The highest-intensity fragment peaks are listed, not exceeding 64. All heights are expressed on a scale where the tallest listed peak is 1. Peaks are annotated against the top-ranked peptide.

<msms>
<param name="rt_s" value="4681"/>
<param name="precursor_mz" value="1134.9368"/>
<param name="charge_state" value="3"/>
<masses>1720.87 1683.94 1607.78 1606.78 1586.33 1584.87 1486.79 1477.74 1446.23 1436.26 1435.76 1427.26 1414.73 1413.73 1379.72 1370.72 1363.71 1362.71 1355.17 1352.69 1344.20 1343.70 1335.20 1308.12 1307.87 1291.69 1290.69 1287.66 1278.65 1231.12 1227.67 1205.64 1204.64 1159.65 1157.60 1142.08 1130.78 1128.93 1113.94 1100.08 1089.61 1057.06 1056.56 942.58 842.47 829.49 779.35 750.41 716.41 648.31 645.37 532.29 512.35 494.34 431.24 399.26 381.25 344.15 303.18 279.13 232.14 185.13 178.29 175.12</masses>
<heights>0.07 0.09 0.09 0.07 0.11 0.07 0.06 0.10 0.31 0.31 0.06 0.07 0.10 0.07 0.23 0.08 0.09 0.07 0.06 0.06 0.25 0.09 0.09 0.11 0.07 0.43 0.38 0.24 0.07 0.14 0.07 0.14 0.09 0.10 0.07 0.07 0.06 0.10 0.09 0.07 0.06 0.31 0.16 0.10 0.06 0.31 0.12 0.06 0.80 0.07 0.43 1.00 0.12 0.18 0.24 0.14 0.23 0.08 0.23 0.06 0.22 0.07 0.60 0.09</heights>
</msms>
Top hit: not identified
Neutral mass: 3401.789 Da

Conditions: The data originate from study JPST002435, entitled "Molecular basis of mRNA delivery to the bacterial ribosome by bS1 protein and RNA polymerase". Source organism: Escherichia coli. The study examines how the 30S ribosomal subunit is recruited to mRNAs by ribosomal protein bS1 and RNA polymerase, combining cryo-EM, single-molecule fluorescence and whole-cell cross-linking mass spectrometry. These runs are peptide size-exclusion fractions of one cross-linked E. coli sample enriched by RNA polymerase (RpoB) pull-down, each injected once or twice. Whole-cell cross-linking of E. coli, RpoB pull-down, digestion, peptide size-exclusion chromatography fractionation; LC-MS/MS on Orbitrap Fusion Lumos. Recorded for this sample: fraction: peptide SEC fraction 5. The enzyme used for digestion was trypsin. Setup: Orbitrap Fusion Lumos, HCD.